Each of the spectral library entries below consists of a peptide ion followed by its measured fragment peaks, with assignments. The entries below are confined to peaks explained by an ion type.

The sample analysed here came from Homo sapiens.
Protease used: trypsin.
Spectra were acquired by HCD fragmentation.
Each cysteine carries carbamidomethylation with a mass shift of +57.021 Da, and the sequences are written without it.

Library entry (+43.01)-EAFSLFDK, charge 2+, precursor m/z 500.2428
m/z=102.055, relInt=594, ion=imm(E);
m/z=120.081, relInt=884, ion=imm(F);
m/z=129.102, relInt=100, ion=y1-H2O;
m/z=130.086, relInt=27, ion=y1-NH3;
m/z=145.060, relInt=626, ion=a1;
m/z=147.113, relInt=138, ion=y1;
m/z=173.055, relInt=999, ion=b1;
m/z=173.128, relInt=38, ion=int. SL-CO;
m/z=183.113, relInt=32, ion=int. SL-H2O;
m/z=201.123, relInt=191, ion=int. SL;
m/z=244.092, relInt=329, ion=b2;
m/z=244.129, relInt=26, ion=y2-H2O;
m/z=262.139, relInt=249, ion=y2;
m/z=288.133, relInt=39, ion=int. AFS-H2O;
m/z=306.143, relInt=46, ion=int. AFS;
m/z=376.185, relInt=45, ion=int. LFD;
m/z=378.699, relInt=29, ion=y6++;
m/z=391.161, relInt=24, ion=b3;
m/z=409.207, relInt=300, ion=y3;
m/z=419.229, relInt=39, ion=int. AFSL;
m/z=463.216, relInt=29, ion=int. SLFD;
m/z=522.290, relInt=244, ion=y4;
m/z=609.323, relInt=587, ion=y5;
m/z=756.390, relInt=442, ion=y6;
m/z=827.426, relInt=517, ion=y7
Confidence in the match: very high, 99%

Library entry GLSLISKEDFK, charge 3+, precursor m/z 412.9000
m/z=240.134, relInt=34, ion=b3-H2O;
m/z=258.145, relInt=36, ion=b3;
m/z=276.169, relInt=41, ion=y2-H2O;
m/z=294.181, relInt=721, ion=y2;
m/z=314.208, relInt=30, ion=int. LSL;
m/z=373.171, relInt=33, ion=int. KED;
m/z=377.190, relInt=50, ion=y6++;
m/z=401.241, relInt=29, ion=int. SLIS;
m/z=406.897, relInt=31, ion=prec-H2O+++;
m/z=409.207, relInt=42, ion=y3;
m/z=433.735, relInt=336, ion=y7++;
m/z=458.262, relInt=29, ion=int. ISKE;
m/z=460.205, relInt=185, ion=int. SKED;
m/z=490.278, relInt=123, ion=y8++;
m/z=520.240, relInt=90, ion=y4-H2O;
m/z=524.782, relInt=38, ion=y9-H2O++;
m/z=533.792, relInt=505, ion=y9++;
m/z=538.252, relInt=124, ion=y4;
m/z=666.343, relInt=126, ion=y5;
m/z=735.365, relInt=88, ion=y6-H2O;
m/z=736.351, relInt=27, ion=y6-NH3;
m/z=753.377, relInt=999, ion=y6;
m/z=866.463, relInt=662, ion=y7
Confidence in the match: very high, 99%

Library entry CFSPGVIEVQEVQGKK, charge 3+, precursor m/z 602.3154
m/z=101.071, relInt=65, ion=imm(Q);
m/z=102.055, relInt=100, ion=imm(E);
m/z=120.081, relInt=249, ion=imm(F);
m/z=129.102, relInt=999, ion=y1-H2O;
m/z=130.086, relInt=83, ion=y1-NH3;
m/z=133.043, relInt=80, ion=a1;
m/z=147.113, relInt=141, ion=y1;
m/z=242.113, relInt=49, ion=int. SPG;
m/z=254.149, relInt=79, ion=int. PGV;
m/z=280.111, relInt=272, ion=a2;
m/z=308.106, relInt=81, ion=b2;
m/z=314.184, relInt=26, ion=int. QGK;
m/z=332.229, relInt=53, ion=y3;
m/z=339.167, relInt=22, ion=int. EVQ-H2O;
m/z=341.182, relInt=40, ion=int. SPGV;
m/z=357.175, relInt=29, ion=int. EVQ;
m/z=367.233, relInt=30, ion=int. PGVI;
m/z=395.137, relInt=82, ion=b3;
m/z=443.259, relInt=29, ion=y4-NH3;
m/z=460.287, relInt=32, ion=y4;
m/z=559.358, relInt=43, ion=y5;
m/z=630.268, relInt=26, ion=b6-H2O;
m/z=648.281, relInt=72, ion=b6;
m/z=688.400, relInt=62, ion=y6;
m/z=705.899, relInt=75, ion=y13++;
m/z=706.404, relInt=75, ion=y13++ isotope;
m/z=749.418, relInt=46, ion=y14++;
m/z=816.457, relInt=76, ion=y7;
m/z=915.525, relInt=68, ion=y8;
m/z=1044.567, relInt=87, ion=y9;
m/z=1157.651, relInt=44, ion=y10
Confidence in the match: very high, 99%

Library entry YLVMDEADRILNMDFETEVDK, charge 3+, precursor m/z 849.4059
m/z=120.081, relInt=90, ion=imm(F);
m/z=129.103, relInt=101, ion=y1-H2O;
m/z=130.087, relInt=52, ion=y1-NH3;
m/z=136.076, relInt=738, ion=imm(Y);
m/z=147.114, relInt=111, ion=y1;
m/z=213.162, relInt=23, ion=int. LV;
m/z=228.135, relInt=27, ion=int. LN;
m/z=249.161, relInt=999, ion=a2;
m/z=262.141, relInt=145, ion=y2;
m/z=277.156, relInt=814, ion=b2;
m/z=361.209, relInt=104, ion=y3;
m/z=376.225, relInt=191, ion=b3;
m/z=490.253, relInt=34, ion=y4;
m/z=591.300, relInt=45, ion=y5;
m/z=805.401, relInt=116, ion=y13++;
m/z=867.416, relInt=126, ion=y7;
m/z=898.442, relInt=48, ion=y15++;
m/z=962.960, relInt=113, ion=y16++;
m/z=982.443, relInt=34, ion=y8;
m/z=1020.467, relInt=231, ion=y17++;
m/z=1085.994, relInt=376, ion=y18++;
m/z=1126.525, relInt=36, ion=y19-H2O++;
m/z=1135.531, relInt=447, ion=y19++;
m/z=1227.524, relInt=34, ion=y10
Confidence in the match: very high, 99%